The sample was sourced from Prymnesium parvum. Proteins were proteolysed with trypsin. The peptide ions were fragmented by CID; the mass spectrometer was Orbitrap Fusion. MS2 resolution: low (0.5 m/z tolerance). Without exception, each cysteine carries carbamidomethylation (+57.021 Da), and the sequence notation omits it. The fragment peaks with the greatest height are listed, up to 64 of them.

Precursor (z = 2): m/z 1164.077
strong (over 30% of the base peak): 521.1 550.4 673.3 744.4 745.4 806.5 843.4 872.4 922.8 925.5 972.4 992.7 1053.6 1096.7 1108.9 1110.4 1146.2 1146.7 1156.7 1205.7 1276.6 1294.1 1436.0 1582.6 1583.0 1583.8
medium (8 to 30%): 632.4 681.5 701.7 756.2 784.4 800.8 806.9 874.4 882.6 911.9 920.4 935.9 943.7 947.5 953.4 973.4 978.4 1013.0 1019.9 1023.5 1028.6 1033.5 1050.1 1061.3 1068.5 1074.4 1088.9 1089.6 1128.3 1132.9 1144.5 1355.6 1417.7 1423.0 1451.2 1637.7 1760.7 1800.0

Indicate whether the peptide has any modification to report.
None to report.

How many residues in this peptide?
22 residues in total.

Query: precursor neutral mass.
Result 2326.139 Da; calc: (m/z − 1.00728) × 2.

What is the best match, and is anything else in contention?
* IDVEAGCPTDLAIEVAAQDLAR	99%

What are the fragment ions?
- 972.4: y(9)
- 1583.0: y(15)
- 744.4: y(7)
- 872.4: y(16)++
- 673.3: y(6)
- 1156.7: y(11)
- 843.4: y(8)
- 925.5: b(9)-H2O
- 1068.5: y(10)-NH3
- 1355.6: b(13)
- 1050.1: y(20)++
- 935.9: y(18)++
- 943.7: b(9)
- 973.4: y(9) 13C
- 1800.0: y(17)

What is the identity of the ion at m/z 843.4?
The annotation at m/z 843.4 is y(8), which stands for the last 8 residues (VAAQDLAR), charge 1+.

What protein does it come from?
Fructose-bisphosphate aldolase (AB1Y20_009812, A0AB34K5M0), residues 185 to 206.

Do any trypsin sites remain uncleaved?
None were missed.